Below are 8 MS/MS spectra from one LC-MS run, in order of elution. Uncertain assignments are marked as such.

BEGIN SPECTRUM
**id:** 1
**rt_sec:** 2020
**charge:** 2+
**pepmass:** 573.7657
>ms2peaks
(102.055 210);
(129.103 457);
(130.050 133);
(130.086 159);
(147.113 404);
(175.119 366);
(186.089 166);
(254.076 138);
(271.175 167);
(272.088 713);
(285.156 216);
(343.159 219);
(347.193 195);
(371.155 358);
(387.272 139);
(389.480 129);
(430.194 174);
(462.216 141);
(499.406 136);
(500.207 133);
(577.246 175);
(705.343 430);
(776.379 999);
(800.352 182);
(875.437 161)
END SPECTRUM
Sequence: [Formyl]-ENVAKDDAEK
Confidence in the match: 85%
Alternative assignments: none in contention
Monoisotopic mass: 1145.5200 Da
Precursor mass error: -2.8 ppm
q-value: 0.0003
Peak assignments: {"y7": 776.38, "b2": 272.09, "y1-H2O": 129.10, "y6": 705.34, "y1": 147.11, "b3": 371.16, "b6(2+)": 343.16, "int. NVA": 285.16, "E immonium": 102.06, "y3": 347.19, "b7": 800.35, "y5": 577.25, "int. AKDD": 430.19, "y8": 875.44, "y1-NH3": 130.09, "y4": 462.22, "b2-H2O": 254.08, "a1": 130.05}

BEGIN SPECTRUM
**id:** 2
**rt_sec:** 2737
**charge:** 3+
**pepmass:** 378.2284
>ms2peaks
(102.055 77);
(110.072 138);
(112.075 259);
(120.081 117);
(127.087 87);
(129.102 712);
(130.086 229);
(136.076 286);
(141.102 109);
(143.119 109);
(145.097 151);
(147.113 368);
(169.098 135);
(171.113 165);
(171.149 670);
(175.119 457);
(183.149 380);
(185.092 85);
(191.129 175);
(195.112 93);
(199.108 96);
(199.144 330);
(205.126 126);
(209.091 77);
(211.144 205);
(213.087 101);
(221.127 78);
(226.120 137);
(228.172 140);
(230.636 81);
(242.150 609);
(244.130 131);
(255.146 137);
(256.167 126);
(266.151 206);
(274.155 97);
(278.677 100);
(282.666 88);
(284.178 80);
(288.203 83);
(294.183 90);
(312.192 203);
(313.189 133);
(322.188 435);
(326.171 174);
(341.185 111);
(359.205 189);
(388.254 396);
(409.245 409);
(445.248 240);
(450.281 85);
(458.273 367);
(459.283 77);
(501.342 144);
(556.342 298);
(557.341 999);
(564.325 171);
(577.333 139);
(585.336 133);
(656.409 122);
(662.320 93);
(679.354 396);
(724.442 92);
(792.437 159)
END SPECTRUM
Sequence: TPLPPAPAP[Oxidation]KK
Confidence in the match: 45%
Alternative assignments: none in contention
Peak assignments: {"y1-H2O": 129.10, "b4": 409.25, "y3": 388.25, "y1": 147.11, "y5": 556.34, "y1-NH3": 130.09, "b3": 312.19, "a2": 171.11, "b6": 577.33, "y5(2+)": 278.68, "b2": 199.11, "y7": 724.44, "b3-H2O": 294.18, "y9-NH3(2+)": 459.28}

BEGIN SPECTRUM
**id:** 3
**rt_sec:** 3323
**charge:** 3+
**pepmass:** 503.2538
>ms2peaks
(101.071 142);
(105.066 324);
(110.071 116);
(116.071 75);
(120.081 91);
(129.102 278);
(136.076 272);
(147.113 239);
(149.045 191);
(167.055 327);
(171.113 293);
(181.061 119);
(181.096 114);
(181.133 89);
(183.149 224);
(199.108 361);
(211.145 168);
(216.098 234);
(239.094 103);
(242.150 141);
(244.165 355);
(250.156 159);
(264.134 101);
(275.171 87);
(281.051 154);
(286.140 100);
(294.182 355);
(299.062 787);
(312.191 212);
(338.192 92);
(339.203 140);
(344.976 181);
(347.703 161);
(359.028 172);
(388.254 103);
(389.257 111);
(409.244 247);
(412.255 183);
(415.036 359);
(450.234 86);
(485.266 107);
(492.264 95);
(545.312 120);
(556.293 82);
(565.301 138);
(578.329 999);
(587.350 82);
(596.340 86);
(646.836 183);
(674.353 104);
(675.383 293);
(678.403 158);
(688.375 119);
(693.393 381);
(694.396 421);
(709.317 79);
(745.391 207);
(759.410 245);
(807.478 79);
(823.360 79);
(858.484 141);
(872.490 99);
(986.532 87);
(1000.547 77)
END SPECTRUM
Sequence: SQYEQLAE[Methyl]QNRK
Confidence in the match: 50%
Alternative assignments: SQYE[Methyl]QLAEQNRK (35%)
Too few site-determining ions to place the modification firmly.
Peak assignments for the leading candidate: {"y1-H2O": 129.10, "Y immonium": 136.08, "y6": 759.41, "y1": 147.11, "b2": 216.10, "y10(2+)": 646.84, "Q immonium": 101.07, "y9(2+)": 565.30, "y4": 545.31, "y5": 688.38, "y7": 872.49, "y8-NH3(2+)": 492.26, "y9-H2O(2+)": 556.29, "y8": 1000.55}

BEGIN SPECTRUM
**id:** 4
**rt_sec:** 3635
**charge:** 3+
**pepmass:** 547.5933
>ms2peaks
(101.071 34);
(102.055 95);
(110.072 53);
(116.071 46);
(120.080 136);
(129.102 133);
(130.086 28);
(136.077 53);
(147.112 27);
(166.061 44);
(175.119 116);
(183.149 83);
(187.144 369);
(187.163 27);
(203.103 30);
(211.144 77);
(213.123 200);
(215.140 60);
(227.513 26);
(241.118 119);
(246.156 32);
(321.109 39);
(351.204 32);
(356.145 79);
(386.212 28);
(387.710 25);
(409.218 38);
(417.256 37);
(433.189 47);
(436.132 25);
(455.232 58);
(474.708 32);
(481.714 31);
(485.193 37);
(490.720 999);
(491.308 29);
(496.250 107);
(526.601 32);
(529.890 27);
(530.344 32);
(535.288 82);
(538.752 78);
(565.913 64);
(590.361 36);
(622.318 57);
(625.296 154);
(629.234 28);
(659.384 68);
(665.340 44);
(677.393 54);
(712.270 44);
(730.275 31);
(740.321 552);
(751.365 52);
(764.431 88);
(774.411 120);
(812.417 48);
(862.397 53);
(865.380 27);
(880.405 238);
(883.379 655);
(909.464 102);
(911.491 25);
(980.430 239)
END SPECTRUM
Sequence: [Formyl]-HYGDQTFSSSTVKR
Confidence in the match: 40%
Alternative assignments: none in contention
Peak assignments: {"F immonium": 120.08, "y1": 175.12, "y7": 764.43, "y6-H2O": 659.38, "y6": 677.39, "Y immonium": 136.08, "H immonium": 110.07, "b1": 166.06, "b6-H2O": 712.27, "y5": 590.36, "Q immonium": 101.07, "b6": 730.28, "b5": 629.23, "y8": 911.49}

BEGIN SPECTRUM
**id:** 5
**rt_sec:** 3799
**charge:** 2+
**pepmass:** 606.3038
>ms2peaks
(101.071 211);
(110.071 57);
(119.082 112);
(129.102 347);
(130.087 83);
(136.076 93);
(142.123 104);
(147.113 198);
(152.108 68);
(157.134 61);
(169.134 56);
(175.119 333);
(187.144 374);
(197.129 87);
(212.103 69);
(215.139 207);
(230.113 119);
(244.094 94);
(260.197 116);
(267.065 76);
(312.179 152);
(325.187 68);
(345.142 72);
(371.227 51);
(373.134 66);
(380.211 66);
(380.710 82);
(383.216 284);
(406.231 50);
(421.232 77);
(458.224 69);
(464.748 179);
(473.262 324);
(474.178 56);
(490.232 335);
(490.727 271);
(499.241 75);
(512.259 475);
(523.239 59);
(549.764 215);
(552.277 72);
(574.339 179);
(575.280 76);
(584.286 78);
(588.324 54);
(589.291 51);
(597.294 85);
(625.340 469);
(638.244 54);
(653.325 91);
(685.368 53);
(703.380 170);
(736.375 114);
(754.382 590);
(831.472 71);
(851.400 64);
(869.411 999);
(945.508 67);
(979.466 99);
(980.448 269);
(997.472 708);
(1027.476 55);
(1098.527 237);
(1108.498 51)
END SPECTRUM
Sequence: LTQDEIEAHR
Confidence in the match: 99%
Alternative assignments: none in contention
Monoisotopic mass: 1210.5942 Da
Precursor mass error: -1.0 ppm
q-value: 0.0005
Specificity: one end was not made by the enzyme
Peak assignments: {"y7": 869.41, "y8": 997.47, "y6": 754.38, "y4": 512.26, "y5": 625.34, "a2": 187.14, "y8-H2O(2+)": 490.23, "y1": 175.12, "y3": 383.22, "y8-NH3(2+)": 490.73, "y8-NH3": 980.45, "y9": 1098.53, "y9(2+)": 549.76, "Q immonium": 101.07, "b2": 215.14, "y2": 312.18, "int. TQ": 230.11, "y6-H2O": 736.38, "y8-H2O": 979.47, "int. QD": 244.09, "b2-H2O": 197.13, "prec-H2O(2+)": 597.29, "y8(2+)": 499.24, "int. TQD": 345.14, "b4": 458.22, "int. TQ-H2O": 212.10, "b3-H2O": 325.19, "int. QDE": 373.13, "y7-H2O": 851.40, "H immonium": 110.07}

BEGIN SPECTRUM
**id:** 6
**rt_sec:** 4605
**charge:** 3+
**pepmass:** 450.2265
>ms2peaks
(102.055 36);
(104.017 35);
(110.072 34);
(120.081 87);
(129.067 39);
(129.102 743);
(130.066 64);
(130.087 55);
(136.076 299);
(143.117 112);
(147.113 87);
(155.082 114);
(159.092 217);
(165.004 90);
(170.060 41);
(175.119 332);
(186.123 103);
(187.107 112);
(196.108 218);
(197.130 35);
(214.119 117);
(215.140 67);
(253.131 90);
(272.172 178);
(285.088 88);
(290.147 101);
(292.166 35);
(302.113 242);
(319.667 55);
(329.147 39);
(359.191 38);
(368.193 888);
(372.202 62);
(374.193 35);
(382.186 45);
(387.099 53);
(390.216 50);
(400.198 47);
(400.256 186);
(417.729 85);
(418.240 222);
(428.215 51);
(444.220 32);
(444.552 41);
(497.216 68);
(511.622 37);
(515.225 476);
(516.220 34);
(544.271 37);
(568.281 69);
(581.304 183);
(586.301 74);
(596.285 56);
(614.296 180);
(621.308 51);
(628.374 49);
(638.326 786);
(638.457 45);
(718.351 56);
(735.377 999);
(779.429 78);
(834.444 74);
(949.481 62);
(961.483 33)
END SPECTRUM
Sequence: [Formyl]-GKWDVPGYKDR
Confidence in the match: 90%
Alternative assignments: none in contention
Monoisotopic mass: 1347.6571 Da
Precursor mass error: +0.4 ppm
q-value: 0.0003
Peak assignments: {"y6": 735.38, "y6(2+)": 368.19, "y5": 638.33, "b4": 515.23, "y1": 175.12, "Y immonium": 136.08, "int. WD": 302.11, "y3": 418.24, "b2-H2O": 196.11, "W immonium": 159.09, "y4": 581.30, "b5": 614.30, "b2": 214.12, "int. PG": 155.08, "a2": 186.12, "y2": 290.15, "y7(2+)": 417.73, "a5": 586.30, "y7": 834.44, "y9(2+)": 568.28, "b4-H2O": 497.22, "a3": 372.20, "y8": 949.48, "y6-NH3": 718.35, "b5-H2O": 596.29, "y5(2+)": 319.67, "b3": 400.20, "b3-H2O": 382.19, "prec-NH3(3+)": 444.55, "y6-H2O(2+)": 359.19, "int. VP": 197.13, "int. YK": 292.17, "prec-H2O(3+)": 444.22}

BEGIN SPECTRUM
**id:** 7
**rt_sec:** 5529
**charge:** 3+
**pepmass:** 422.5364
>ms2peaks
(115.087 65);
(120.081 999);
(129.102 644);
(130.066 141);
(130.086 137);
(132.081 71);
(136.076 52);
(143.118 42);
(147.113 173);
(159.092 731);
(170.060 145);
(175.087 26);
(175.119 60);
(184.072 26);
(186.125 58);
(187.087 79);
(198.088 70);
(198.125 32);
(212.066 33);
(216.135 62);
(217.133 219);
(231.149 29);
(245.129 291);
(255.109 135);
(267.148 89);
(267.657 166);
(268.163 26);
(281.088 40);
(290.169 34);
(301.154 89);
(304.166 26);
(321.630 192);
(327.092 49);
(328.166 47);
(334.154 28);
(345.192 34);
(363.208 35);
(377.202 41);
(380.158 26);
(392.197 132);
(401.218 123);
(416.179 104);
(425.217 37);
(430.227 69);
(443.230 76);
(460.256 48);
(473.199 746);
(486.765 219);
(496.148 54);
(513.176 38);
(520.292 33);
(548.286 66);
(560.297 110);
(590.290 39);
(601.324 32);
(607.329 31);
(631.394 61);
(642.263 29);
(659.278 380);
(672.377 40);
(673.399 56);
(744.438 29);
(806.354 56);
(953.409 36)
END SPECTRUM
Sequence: SKPFFWGDGD[Dehydrated]K
Confidence in the match: 75%
Alternative assignments: SKPFFWGD[Dehydrated]GDK (15%)
Too few site-determining ions to place the modification firmly.
Peak assignments for the leading candidate: {"F immonium": 120.08, "y5": 473.20, "W immonium": 159.09, "y1-H2O": 129.10, "y6": 659.28, "int. PF": 245.13, "int. PF-CO": 217.13, "y6-NH3(2+)": 321.63, "y1": 147.11, "y1-NH3": 130.09, "int. PFF": 392.20, "y4": 416.18, "y3": 301.15, "b4-NH3": 443.23, "b2": 216.14, "y7": 806.35, "int. GDGD[Dehydrated]": 327.09, "b4": 460.26, "y8": 953.41, "int. KPFF": 520.29, "b2-H2O": 198.13, "b5": 607.33, "int. FW": 334.15, "b5(2+)": 304.17}

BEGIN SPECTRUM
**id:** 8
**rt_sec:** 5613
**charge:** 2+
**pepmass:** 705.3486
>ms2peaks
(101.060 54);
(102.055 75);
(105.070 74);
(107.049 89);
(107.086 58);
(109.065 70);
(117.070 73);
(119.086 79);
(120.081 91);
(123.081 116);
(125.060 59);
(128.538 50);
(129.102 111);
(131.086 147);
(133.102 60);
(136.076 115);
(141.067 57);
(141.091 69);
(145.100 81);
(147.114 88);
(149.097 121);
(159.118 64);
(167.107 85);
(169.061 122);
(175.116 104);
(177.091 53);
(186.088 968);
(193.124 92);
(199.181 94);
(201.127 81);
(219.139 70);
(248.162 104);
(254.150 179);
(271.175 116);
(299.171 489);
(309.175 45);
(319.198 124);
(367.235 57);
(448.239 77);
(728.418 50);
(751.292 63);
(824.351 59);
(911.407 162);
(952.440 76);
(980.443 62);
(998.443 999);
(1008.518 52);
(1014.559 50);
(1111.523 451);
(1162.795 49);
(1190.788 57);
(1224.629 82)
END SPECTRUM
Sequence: ANLLSS[Formyl]SNFEATK
Confidence in the match: 45%
Alternative assignments: ANLLSSS[Formyl]NFEATK (45%)
Too few site-determining ions to place the modification firmly.
Peak assignments for the leading candidate: {"y9": 998.44, "b2": 186.09, "b3": 299.17, "y10": 1111.52, "y8": 911.41, "y3": 319.20, "b2-NH3": 169.06, "a3": 271.18, "y1-H2O": 129.10, "y2": 248.16, "F immonium": 120.08, "y1": 147.11, "y11": 1224.63, "y4": 448.24, "E immonium": 102.06, "y9-H2O": 980.44}

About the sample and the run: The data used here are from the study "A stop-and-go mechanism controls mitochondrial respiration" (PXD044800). Sample species: Saccharomyces cerevisiae. Experimental condition: material: mitochondria. Proteolysis: trypsin. The data come from Orbitrap Exploris 480.